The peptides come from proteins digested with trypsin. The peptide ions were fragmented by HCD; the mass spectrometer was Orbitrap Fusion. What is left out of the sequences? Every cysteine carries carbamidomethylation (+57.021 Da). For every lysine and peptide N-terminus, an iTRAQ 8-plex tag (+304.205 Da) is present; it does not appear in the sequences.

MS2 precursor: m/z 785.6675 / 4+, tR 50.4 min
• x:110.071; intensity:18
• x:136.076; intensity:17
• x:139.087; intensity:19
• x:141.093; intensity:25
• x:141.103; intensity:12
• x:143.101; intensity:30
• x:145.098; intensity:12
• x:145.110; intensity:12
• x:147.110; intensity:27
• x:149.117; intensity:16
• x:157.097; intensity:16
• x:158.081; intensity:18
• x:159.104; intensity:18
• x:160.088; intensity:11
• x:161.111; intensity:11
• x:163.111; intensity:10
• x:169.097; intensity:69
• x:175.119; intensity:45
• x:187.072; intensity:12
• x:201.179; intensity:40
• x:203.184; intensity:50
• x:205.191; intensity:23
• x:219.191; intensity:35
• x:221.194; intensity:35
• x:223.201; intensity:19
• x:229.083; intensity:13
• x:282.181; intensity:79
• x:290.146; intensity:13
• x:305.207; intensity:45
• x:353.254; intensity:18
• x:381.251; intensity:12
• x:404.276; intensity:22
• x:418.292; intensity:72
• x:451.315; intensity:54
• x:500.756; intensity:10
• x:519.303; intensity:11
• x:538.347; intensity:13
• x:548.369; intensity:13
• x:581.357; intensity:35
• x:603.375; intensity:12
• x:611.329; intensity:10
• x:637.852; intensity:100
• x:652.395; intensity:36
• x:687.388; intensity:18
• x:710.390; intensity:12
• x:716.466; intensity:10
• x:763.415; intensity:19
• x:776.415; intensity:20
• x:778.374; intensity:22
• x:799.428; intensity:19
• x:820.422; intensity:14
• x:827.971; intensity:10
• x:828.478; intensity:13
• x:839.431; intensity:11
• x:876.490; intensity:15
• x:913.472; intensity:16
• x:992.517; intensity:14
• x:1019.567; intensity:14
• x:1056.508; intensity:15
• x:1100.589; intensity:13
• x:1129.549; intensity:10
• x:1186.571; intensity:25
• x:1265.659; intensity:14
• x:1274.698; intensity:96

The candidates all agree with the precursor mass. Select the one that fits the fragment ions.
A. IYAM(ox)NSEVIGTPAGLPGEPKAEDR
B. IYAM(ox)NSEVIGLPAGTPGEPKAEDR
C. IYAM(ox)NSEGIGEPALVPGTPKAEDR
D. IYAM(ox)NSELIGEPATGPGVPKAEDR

C fits best. Matching b and y ions: 9 for A, 9 for B, 14 for C and 9 for D.

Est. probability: 99%
Annotated peaks: 136.076 imm Y | 175.119 y(1) | 282.181 int(PAL) | 290.146 y(2) | 381.251 int(PALV) | 418.292 b(1) | 581.357 b(2) | 637.852 y(9)++ | 652.395 b(3) | 687.388 y(10)++ | 799.428 b(4) | 827.971 y(13)++ | 828.478 y(13)++ isotope | 913.472 b(5) | 1019.567 y(6) | 1129.549 b(7) | 1186.571 b(8) | 1274.698 y(9)